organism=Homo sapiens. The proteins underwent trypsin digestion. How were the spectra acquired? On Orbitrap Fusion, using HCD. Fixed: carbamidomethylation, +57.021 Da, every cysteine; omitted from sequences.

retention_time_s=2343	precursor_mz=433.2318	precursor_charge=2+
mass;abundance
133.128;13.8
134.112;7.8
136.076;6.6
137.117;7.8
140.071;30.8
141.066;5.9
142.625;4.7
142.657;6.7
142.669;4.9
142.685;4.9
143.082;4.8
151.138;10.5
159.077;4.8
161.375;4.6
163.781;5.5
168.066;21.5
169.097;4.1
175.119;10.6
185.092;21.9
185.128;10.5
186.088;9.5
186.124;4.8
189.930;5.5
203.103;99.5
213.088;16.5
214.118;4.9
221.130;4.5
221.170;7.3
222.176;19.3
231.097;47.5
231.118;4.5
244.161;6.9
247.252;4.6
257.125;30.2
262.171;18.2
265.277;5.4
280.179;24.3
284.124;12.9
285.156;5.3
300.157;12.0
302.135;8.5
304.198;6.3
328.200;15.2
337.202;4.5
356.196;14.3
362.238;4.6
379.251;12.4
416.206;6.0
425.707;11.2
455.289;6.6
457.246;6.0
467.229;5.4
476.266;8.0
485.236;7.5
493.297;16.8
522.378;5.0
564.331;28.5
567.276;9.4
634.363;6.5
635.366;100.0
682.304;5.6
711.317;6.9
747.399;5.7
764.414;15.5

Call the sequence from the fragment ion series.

Precursor m/z = 433.2318, charge = 2+, neutral mass = 864.449 Da.

The y ions, taken from the C-terminus, build up from water plus a proton (19.018):
y1 151.138: +132.120 = K(+4.03)
y2 280.179: +129.041 = E
y3 379.251: +99.072 = V
y4 493.297: +114.046 = N
y5 564.331: +71.034 = A
y6 635.366: +71.035 = A
y7 764.414: +129.048 = E
The gap from the last y ion to the whole peptide (MH+) is 101.04, which corresponds to T

The b-ion series, read from the N-terminus, with a start of 1.007 (one proton):
b2 231.097: +230.090 = tentatively E + T, or M + V, order unknown
b3 302.135: +71.038 = A

So the match is TEAANVEK(+4), and its mass works out to 864.449 Da.

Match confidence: firm, 99%
Peak labels:
151.138,y1
280.179,y2
379.251,y3
493.297,y4
564.331,y5
635.366,y6
764.414,y7
231.097,b2
302.135,b3
133.128,y1-H2O
134.112,y1-NH3
262.171,y2-H2O
476.266,y4-NH3
213.088,b2-H2O
284.124,b3-H2O
203.103,a2
143.082,AA internal
186.088,AN internal
186.124,NV-CO internal
214.118,NV internal
257.125,AAN internal
285.156,ANV internal
356.196,AANV internal